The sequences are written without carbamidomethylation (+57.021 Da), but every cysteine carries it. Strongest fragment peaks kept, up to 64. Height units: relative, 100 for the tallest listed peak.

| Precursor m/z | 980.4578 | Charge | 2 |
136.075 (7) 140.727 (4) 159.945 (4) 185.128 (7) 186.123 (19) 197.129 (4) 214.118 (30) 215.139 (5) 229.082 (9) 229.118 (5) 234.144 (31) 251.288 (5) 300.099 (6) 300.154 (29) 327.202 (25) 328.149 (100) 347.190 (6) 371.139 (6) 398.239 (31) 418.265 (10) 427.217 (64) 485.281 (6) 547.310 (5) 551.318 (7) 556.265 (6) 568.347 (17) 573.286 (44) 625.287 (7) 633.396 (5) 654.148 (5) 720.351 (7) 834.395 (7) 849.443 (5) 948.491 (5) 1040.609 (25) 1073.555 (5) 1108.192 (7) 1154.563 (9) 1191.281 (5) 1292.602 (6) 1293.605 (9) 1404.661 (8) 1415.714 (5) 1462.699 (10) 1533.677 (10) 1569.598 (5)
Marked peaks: 136.075 = Imm-Y, 185.128 = internal AI, 229.082 = b2+, 229.118 = internal VE, 234.144 = y2+, 300.154 = a3+, 328.149 = b3+, 418.265 = y4+, 427.217 = b4+, 547.310 = y5+, 556.265 = b5+, 625.287 = b6-H2O+, 1154.563 = y10+, 1404.661 = y12+, 1533.677 = y13+
Ranking:
1. [Acetyl]-ADVVESYSYEDIEAISK, near certain
Modified residues: acetylation on the N-terminus
Calculated monoisotopic mass: 1958.8997 Da
Intensity explained: 48%
Cleavages seen: 8 of 16
Protein match: Purine nucleoside phosphorylase (TRIADDRAFT_55525, B3RV48)
Protein positions: 2-18

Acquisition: Material from Trichoplax sp. H2 was analysed. Conditions of this sample: material: whole animals. Peptides were generated by digestion with trypsin. Instrument: Q Exactive; fragmentation: HCD.